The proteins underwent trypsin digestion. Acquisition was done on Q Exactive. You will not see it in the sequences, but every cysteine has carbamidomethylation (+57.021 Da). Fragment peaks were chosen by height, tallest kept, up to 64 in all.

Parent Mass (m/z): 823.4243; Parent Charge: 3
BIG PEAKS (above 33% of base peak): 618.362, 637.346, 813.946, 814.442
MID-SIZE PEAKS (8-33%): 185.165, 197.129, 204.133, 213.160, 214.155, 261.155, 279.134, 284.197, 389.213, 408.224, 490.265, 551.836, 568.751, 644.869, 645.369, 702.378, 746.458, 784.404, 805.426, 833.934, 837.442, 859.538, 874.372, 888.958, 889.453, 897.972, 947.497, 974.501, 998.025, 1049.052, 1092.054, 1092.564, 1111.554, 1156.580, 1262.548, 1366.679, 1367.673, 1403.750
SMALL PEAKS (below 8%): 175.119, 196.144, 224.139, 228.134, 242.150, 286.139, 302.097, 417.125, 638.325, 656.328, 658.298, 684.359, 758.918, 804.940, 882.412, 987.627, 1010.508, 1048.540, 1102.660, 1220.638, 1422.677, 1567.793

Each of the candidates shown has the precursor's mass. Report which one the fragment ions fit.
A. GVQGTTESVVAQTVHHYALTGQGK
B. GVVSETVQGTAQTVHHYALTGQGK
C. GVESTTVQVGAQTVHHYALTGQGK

GVESTTVQVGAQTVHHYALTGQGK, labeled C.

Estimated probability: 99%
Peak labels: y2 = 204.133 | y4 = 389.213 | y5 = 490.265 | y8 = 837.442 | y9 = 974.501 | y10 = 1111.554 | y15 = 1567.793 | y15^2 = 784.404 | y16^2 = 833.934 | y18^2 = 947.497 | y19^2 = 998.025 | y20^2 = 1048.540 | y21^2 = 1092.054 | y22^2 = 1156.580 | b3 = 286.139 | y17-H2O^2 = 888.958 | y17-NH3^2 = 889.453 | b7-H2O = 656.328 | int VGA = 228.134 | y21^2+i = 1092.564